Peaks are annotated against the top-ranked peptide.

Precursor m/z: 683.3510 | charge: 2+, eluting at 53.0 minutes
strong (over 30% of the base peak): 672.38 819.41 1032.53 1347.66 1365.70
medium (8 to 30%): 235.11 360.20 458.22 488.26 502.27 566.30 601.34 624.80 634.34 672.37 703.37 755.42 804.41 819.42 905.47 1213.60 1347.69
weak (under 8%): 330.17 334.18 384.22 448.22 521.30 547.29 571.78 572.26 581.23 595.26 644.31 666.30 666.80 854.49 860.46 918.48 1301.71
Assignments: 360.20 = y3 | 488.26 = y4 | 601.34 = y5 | 672.38 = y6 | 819.42 = y7 | 918.48 = y8 | 1032.53 = y9 | 566.30 = y10^2+ | 235.11 = b2 | 334.18 = b3 | 448.22 = b4 | 547.29 = b5 | 755.42 = y7-CH4SO | 854.49 = y8-CH4SO | 1365.70 = p
Ranked matches: {"YAVNVM[+15.9949]ALQQGR": 0.99}
Formula: C58H96N18O18S
Theoretical neutral mass: 1364.6871 Da
Mass error: +0.3 ppm
Share of listed intensity explained: 54%
Backbone bonds with an ion: 8 of 11
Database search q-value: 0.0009
Protein: Tail fiber protein (A0A6M4B7C7)
Location: 256-267
Precursor neutral mass: 1364.687 Da
Peptide ends: one end was not made by the enzyme

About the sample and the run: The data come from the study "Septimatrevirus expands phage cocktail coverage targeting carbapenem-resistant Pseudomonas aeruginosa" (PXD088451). Digestion was done with trypsin. The experiment used timsTOF HT as its mass spectrometer.